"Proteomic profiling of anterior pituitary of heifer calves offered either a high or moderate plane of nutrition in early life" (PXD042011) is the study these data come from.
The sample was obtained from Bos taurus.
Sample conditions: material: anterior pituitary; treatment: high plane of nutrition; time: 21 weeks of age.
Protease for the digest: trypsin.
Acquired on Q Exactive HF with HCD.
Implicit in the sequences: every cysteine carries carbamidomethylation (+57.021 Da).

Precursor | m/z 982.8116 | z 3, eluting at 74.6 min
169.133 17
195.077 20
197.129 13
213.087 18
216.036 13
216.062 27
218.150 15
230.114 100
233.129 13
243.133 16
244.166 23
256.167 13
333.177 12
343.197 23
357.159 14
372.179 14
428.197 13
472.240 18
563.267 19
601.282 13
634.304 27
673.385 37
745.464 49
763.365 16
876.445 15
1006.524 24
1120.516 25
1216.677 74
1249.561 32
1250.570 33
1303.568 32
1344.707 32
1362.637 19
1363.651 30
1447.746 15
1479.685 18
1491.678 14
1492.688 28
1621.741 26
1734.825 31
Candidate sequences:
1. CTEEGKWSPDLPVCAPITCPPPPIPK - about even, 60%
Neutral mass: 2945.413 Da
Peaks accounted for:
169.133 17 unassigned
195.077 20 unassigned
197.129 13 unassigned
213.087 18 unassigned
216.036 13 unassigned
216.062 27 unassigned
218.150 15 unassigned
230.114 100 unassigned
233.129 13 unassigned
243.133 16 unassigned
244.166 23 y2
256.167 13 unassigned
333.177 12 unassigned
343.197 23 unassigned
357.159 14 PVC internal
372.179 14 unassigned
428.197 13 PVCA internal
472.240 18 unassigned
563.267 19 unassigned
601.282 13 unassigned
634.304 27 unassigned
673.385 37 unassigned
745.464 49 y7
763.365 16 unassigned
876.445 15 unassigned
1006.524 24 unassigned
1120.516 25 unassigned
1216.677 74 y11
1249.561 32 unassigned
1250.570 33 unassigned
1303.568 32 b11
1344.707 32 unassigned
1362.637 19 unassigned
1363.651 30 unassigned
1447.746 15 y13
1479.685 18 unassigned
1491.678 14 unassigned
1492.688 28 unassigned
1621.741 26 unassigned
1734.825 31 unassigned